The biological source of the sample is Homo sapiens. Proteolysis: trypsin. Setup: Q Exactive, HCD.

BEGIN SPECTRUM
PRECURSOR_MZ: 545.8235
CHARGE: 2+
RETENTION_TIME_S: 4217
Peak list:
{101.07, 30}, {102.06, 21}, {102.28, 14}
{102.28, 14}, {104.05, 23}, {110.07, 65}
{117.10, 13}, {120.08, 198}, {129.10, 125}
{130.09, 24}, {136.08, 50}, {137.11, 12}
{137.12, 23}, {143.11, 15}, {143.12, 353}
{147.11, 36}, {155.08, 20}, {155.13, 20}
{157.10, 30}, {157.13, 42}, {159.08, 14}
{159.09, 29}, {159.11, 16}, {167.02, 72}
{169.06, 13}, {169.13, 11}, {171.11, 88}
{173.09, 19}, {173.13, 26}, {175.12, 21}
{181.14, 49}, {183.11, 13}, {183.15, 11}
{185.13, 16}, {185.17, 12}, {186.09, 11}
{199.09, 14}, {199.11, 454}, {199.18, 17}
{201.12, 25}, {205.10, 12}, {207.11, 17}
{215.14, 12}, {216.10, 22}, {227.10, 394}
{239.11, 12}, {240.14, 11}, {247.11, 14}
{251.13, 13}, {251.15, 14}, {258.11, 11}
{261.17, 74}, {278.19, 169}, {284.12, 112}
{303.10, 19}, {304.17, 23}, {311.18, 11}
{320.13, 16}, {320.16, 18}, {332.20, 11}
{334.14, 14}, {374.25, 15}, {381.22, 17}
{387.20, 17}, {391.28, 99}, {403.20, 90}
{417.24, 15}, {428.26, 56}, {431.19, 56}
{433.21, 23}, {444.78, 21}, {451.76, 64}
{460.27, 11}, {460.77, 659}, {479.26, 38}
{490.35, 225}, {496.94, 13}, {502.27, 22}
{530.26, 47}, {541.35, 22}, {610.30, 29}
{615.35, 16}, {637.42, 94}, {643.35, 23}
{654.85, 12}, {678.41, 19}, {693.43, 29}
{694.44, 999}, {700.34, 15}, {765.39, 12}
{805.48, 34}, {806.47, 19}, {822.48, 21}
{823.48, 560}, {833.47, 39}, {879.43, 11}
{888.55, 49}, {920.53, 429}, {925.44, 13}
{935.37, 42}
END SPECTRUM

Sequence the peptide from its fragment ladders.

At charge 2+, a precursor m/z of 545.8235 gives a neutral mass of 1089.632 Da.

y series (read from the C-terminus; start 19.018, water plus a proton):
y1 181.14: +162.12 = R(+6.02)
y2 278.19: +97.05 = P
y3 391.28: +113.09 = L/I
y4 490.35: +99.07 = V
y5 637.42: +147.07 = F
y6 694.44: +57.02 = G
y7 823.48: +129.04 = E
y8 920.53: +97.05 = P
Between the last y ion and the whole peptide (MH+): 170.11 = perhaps A + V, or G + L/I (order unknown)

The steps fix <170.11>PEGFVLPR[Label:13C(6)], where a mass stands for residues that they leave open. I and L are not distinguished.

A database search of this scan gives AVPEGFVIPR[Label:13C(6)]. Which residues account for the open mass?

170.11 Da is AV, whose residues add up to 170.106.
Peptide mass: 1089.628 Da (calculated).

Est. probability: 0.99
Explained peaks: y6 694.44, y8²⁺ 460.77, y7 823.48, internal-PE-CO 199.11, y8 920.53, internal-PE 227.10, a2 143.12, y4 490.35, imm F 120.08, y2 278.19, internal-PEG 284.12, y3 391.28, y5 637.42, b2 171.11, y2-NH3 261.17, y8-H2O²⁺ 451.76, internal-PEGF 431.19, y1 181.14, internal-PEGFV 530.26, internal-GFV 304.17, internal-PEGFVI 643.35, internal-EGFV 433.21, imm E 102.06, y3-NH3 374.25, internal-EGF 334.14, internal-GF 205.10